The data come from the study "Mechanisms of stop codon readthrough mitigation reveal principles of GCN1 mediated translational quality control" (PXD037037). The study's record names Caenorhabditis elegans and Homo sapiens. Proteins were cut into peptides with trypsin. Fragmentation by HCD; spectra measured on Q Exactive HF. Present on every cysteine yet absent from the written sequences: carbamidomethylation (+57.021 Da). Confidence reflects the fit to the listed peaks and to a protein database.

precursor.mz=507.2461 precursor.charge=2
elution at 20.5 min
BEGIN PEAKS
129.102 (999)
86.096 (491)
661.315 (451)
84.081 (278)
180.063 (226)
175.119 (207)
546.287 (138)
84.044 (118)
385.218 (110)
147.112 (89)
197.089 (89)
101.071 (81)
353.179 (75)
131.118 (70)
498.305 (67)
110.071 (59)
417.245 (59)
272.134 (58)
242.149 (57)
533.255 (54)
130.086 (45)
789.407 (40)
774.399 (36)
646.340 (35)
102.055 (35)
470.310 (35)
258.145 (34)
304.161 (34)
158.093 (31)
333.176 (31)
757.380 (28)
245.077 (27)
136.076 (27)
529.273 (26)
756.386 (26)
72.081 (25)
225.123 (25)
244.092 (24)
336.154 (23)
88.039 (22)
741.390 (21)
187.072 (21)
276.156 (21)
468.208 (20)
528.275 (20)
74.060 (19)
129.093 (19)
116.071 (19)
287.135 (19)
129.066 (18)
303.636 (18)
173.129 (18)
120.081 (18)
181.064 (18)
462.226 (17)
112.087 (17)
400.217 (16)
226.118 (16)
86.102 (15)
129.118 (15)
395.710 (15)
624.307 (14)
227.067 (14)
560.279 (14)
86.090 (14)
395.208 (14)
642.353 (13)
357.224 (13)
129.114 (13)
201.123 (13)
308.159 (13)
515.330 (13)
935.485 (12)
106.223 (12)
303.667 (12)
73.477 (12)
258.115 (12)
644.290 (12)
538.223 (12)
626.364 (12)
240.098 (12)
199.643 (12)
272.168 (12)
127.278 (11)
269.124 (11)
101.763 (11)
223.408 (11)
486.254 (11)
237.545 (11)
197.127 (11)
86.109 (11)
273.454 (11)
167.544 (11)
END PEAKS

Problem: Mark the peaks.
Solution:
y1 +R 175.12
y2 +E 304.16
y3 +L 417.25
y4 +E 546.29
y5 +D 661.32
b2 +[Gln->pyro-Glu]-QL 225.12
b3 +Q 353.18
b4 +D 468.21
y1-NH3 158.09
y2-NH3 287.14
y3-NH3 400.22
y4-H2O 528.28
y5-NH3 644.29
b3-NH3 336.15
a1 84.04
a2 197.13
Imm-L/I 86.10
Imm-D 88.04
Imm-Q 101.07
Imm-E 102.06
Imm-R-NH3 112.09
Imm-R 129.11

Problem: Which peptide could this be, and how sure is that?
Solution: [Gln->pyro-Glu]-QLQDELER [secure, 99%]

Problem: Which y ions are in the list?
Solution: y1, y2, y3, y4 and y5.